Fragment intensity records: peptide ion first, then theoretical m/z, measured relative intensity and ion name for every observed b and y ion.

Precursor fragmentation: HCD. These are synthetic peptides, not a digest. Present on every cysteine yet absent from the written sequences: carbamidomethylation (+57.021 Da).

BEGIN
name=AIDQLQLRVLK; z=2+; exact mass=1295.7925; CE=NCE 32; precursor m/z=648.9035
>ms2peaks
> 147.113 0.66 (y1)
> 185.128 0.83 (b2)
> 260.197 0.33 (y2)
> 300.155 0.29 (b3)
> 359.265 0.13 (y3)
> 428.214 0.41 (b4)
> 435.300 0.03 (y7++)
> 469.775 0.31 (b8++)
> 499.329 0.39 (y8++)
> 515.366 0.35 (y4)
> 519.309 0.10 (b9++)
> 541.298 0.12 (b5)
> 556.843 0.78 (y9++)
> 628.450 0.48 (y5)
> 669.357 0.06 (b6)
> 756.509 1.00 (y6)
> 782.441 0.03 (b7)
> 869.593 0.67 (y7)
> 938.542 0.21 (b8)
> 997.652 0.34 (y8)
> 1037.610 0.25 (b9)
> 1112.679 0.95 (y9)
> 1150.694 0.26 (b10)
END

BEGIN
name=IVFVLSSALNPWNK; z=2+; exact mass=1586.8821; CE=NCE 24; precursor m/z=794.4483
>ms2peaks
> 147.113 0.10 (y1)
> 213.160 0.46 (b2)
> 261.156 0.18 (y2)
> 360.228 0.76 (b3)
> 447.235 0.04 (y3)
> 459.297 0.67 (b4)
> 544.288 1.00 (y4)
> 565.304 0.04 (y10++)
> 572.381 0.25 (b5)
> 614.838 0.01 (y11++)
> 658.331 0.42 (y5)
> 659.413 0.07 (b6)
> 688.372 0.11 (y12++)
> 746.445 0.02 (b7)
> 771.415 0.36 (y6)
> 817.482 0.13 (b8)
> 842.452 0.26 (y7)
> 929.484 0.39 (y8)
> 930.566 0.10 (b9)
> 1016.516 0.93 (y9)
> 1044.609 0.09 (b10)
> 1129.600 0.61 (y10)
> 1141.662 0.01 (b11)
> 1228.668 0.20 (y11)
> 1327.741 0.01 (b12)
> 1375.737 0.29 (y12)
> 1474.805 0.01 (y13)
END

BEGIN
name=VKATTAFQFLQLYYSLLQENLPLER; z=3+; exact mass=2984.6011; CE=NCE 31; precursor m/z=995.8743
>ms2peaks
> 175.119 0.27 (y1)
> 228.171 0.04 (b2)
> 304.162 0.07 (y2)
> 417.246 0.06 (y3)
> 497.771 0.02 (b9++)
> 514.298 1.00 (y4)
> 554.313 0.05 (b10++)
> 572.340 0.08 (b6)
> 618.343 0.06 (b11++)
> 627.382 0.17 (y5)
> 674.885 0.03 (b12++)
> 719.409 0.05 (b7)
> 741.425 0.37 (y6)
> 847.467 0.13 (b8)
> 870.468 0.39 (y7)
> 994.536 0.09 (b9)
> 996.544 0.69 (y16++)
> 998.527 0.58 (y8)
> 1107.620 0.10 (b10)
> 1111.611 0.46 (y9)
> 1207.641 0.04 (y19++)
> 1224.695 0.12 (y10)
> 1235.678 0.10 (b11)
> 1236.662 0.08 (b21++)
> 1311.727 0.21 (y11)
> 1348.762 0.09 (b12)
> 1474.790 0.15 (y12)
> 1511.826 0.05 (b13)
> 1637.853 0.05 (y13)
> 1750.937 0.02 (y14)
END

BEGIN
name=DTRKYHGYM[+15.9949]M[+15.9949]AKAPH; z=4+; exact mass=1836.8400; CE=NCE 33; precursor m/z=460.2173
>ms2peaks
> 156.077 1.00 (y1)
> 253.130 0.45 (y2)
> 262.153 0.05 (y5++)
> 324.167 0.30 (y3)
> 332.674 0.10 (b5++)
> 390.178 0.15 (b9+++)
> 392.176 0.15 (y10+++)
> 401.204 0.70 (b6++)
> 409.188 0.05 (y7++)
> 429.714 0.15 (b7++)
> 452.262 0.20 (y4)
> 501.278 0.10 (b4)
> 511.246 0.15 (b8++)
> 519.231 0.20 (y9++)
> 529.247 0.10 (b13+++)
> 561.597 0.05 (b14+++)
> 584.764 0.10 (b9++)
END

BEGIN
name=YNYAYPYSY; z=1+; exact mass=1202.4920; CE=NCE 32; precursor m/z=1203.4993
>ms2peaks
> 182.081 0.06 (y1)
> 269.113 0.17 (y2)
> 278.114 1.00 (b2)
> 432.177 0.12 (y3)
> 441.177 0.66 (b3)
> 512.214 0.19 (b4)
> 529.229 0.42 (y4)
> 675.277 0.04 (b5)
> 692.293 0.12 (y5)
END

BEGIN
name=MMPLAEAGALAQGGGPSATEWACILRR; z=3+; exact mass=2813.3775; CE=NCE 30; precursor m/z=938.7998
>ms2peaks
> 175.119 0.10 (y1)
> 263.088 0.15 (b2)
> 360.141 0.05 (b3)
> 473.225 0.02 (b4)
> 544.262 0.02 (b5)
> 673.305 0.02 (b6)
> 730.377 0.02 (y12++)
> 744.342 0.02 (b7)
> 758.888 0.05 (y13++)
> 787.399 0.08 (y14++)
> 815.910 0.30 (y15++)
> 872.400 0.06 (b9)
> 879.939 0.32 (y16++)
> 915.457 0.66 (y17++)
> 971.999 0.43 (y18++)
> 974.535 0.06 (y7)
> 985.485 0.02 (b10)
> 1007.518 0.24 (y19++)
> 1036.029 1.00 (y20++)
> 1071.547 0.63 (y21++)
> 1136.069 0.58 (y22++)
> 1171.587 0.71 (y23++)
> 1228.129 0.20 (y24++)
> 1276.656 0.68 (y25++)
END

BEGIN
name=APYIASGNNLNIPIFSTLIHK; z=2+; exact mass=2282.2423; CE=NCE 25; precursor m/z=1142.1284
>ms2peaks
> 284.172 0.26 (y2)
> 332.160 0.12 (b3)
> 397.256 0.08 (y3)
> 445.245 0.20 (b4)
> 516.282 0.20 (b5)
> 603.314 0.09 (b6)
> 698.420 0.09 (y6)
> 845.488 0.19 (y7)
> 888.421 0.06 (b9)
> 920.010 0.10 (y17++)
> 976.552 0.09 (y18++)
> 1001.505 0.10 (b10)
> 1055.625 1.00 (y9)
> 1058.083 0.14 (y19++)
> 1069.076 0.09 (b20++)
> 1115.548 0.18 (b11)
> 1168.709 0.12 (y10)
> 1228.632 0.49 (b12)
> 1282.752 0.29 (y11)
> 1395.836 0.11 (y12)
> 1623.922 0.07 (y14)
> 1767.975 0.26 (y16)
> 1839.012 0.16 (y17)
END

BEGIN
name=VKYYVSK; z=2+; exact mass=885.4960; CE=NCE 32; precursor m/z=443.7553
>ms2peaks
> 147.113 0.16 (y1)
> 228.171 0.12 (b2)
> 234.145 0.42 (y2)
> 333.213 0.26 (y3)
> 391.234 0.06 (b3)
> 394.221 0.26 (y6++)
> 496.277 0.20 (y4)
> 554.297 0.07 (b4)
> 659.340 1.00 (y5)
> 787.435 0.28 (y6)
END

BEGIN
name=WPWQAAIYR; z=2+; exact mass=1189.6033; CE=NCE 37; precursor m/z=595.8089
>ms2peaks
> 175.119 0.38 (y1)
> 284.139 0.30 (b2)
> 338.182 0.13 (y2)
> 451.266 0.07 (y3)
> 470.219 0.07 (b3)
> 502.769 0.20 (y8++)
> 522.303 0.25 (y4)
> 593.341 0.74 (y5)
> 669.314 0.05 (b5)
> 721.399 1.00 (y6)
> 907.478 0.78 (y7)
> 1004.531 0.69 (y8)
END

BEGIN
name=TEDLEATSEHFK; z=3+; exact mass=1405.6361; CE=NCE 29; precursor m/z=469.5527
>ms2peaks
> 147.113 0.26 (y1)
> 231.098 0.56 (b2)
> 294.181 0.27 (y2)
> 324.161 0.05 (y5++)
> 346.124 0.45 (b3)
> 374.685 0.15 (y6++)
> 410.203 0.05 (y7++)
> 431.240 0.28 (y3)
> 459.209 0.05 (b4)
> 531.267 0.15 (y9++)
> 560.283 0.23 (y4)
> 588.251 0.07 (b5)
> 588.780 0.25 (y10++)
> 647.315 0.93 (y5)
> 653.302 0.08 (y11++)
> 748.362 0.83 (y6)
> 819.400 1.00 (y7)
> 948.442 0.68 (y8)
END